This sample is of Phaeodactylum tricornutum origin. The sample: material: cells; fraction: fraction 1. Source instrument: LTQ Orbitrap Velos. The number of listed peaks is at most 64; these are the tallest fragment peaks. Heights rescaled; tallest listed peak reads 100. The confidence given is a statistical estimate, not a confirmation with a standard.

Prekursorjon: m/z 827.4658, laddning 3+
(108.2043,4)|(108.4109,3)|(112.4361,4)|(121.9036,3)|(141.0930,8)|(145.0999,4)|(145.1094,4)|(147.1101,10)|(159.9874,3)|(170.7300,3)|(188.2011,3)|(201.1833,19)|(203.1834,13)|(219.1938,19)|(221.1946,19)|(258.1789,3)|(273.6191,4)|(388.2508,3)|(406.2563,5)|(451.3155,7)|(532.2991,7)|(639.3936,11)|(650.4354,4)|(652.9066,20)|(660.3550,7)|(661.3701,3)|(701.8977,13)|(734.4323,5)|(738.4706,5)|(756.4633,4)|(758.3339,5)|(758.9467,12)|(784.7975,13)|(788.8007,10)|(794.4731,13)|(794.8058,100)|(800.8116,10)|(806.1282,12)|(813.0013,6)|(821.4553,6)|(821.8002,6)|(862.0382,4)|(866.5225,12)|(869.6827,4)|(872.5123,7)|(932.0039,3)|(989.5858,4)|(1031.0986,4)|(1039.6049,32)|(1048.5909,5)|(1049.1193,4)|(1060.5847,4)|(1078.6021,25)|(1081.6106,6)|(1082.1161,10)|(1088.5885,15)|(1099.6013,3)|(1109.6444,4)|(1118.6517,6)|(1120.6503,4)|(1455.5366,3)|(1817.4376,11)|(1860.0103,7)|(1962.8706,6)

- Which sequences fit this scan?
  [iTRAQ8plex]-TGS[Phospho]GAVLK[iTRAQ8plex]PDQVSTK[iTRAQ8plex] (95%); alternatively [iTRAQ8plex]-T[Phospho]GSGAVLK[iTRAQ8plex]PDQVSTK[iTRAQ8plex] (5%)

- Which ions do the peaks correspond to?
  406.2563 b1 | 451.3155 y1 | 532.2991 b3-H3PO4 | 639.3936 y3 | 652.9066 b8-H3PO4^2+ | 660.3550 b5-H3PO4 | 701.8977 b8^2+ | 738.4706 y4 | 758.3339 b5 | 758.9467 b10-H3PO4^2+ | 794.8058 p-H3PO4^3+ | 821.4553 p-H2O^3+ | 821.8002 p-NH3^3+ | 862.0382 y10^2+ | 866.5225 y5 | 872.5123 b7-H3PO4 | 1060.5847 y7-H2O | 1078.6021 y7

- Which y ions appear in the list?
  y1, y3, y4, y5, y7 and y10.